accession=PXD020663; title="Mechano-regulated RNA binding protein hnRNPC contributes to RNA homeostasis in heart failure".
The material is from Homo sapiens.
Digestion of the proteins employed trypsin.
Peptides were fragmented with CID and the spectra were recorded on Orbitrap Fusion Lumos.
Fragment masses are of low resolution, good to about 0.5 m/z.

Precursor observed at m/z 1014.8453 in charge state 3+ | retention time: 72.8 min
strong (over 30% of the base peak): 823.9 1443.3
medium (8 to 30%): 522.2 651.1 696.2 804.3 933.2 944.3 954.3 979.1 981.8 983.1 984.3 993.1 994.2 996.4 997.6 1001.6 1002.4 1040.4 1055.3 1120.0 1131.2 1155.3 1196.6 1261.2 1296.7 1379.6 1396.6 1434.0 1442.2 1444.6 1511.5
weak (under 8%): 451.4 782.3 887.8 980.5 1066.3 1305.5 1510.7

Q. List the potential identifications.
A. (tmtpro)-QLEEERNSLQDQLDEEMEAK(tmtpro), 99%

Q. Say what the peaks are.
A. y1 at 451.4; y2 at 522.2; y3 at 651.1; y4 at 782.3; b4 at 804.3; b11²⁺ at 823.9; b12²⁺ at 887.8; b5 at 933.2; b13²⁺ at 944.3; b14-H2O²⁺ at 993.1; b14²⁺ at 1002.4; y6 at 1040.4; y15²⁺ at 1055.3; b15²⁺ at 1066.3; y16²⁺ at 1120.0; b16²⁺ at 1131.2; y7 at 1155.3; b17²⁺ at 1196.6; b18²⁺ at 1261.2; b19²⁺ or y19-H2O²⁺ at 1296.7; y19²⁺ at 1305.5; y9-NH3 at 1379.6; y9 at 1396.6; y10 at 1511.5

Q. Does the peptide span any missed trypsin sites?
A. The peptide has 1, after R6.

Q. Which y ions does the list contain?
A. y1, y2, y3, y4, y6, y7, y9, y10, y15, y16 and y19.

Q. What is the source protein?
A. Myosin-11 (MYH11, P35749), residues 1340 to 1359.

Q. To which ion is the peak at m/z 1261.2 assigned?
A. m/z 1261.2 is identified as b18²⁺, representing the first 18 residues (QLEEERNSLQDQLDEEME), charge 2+.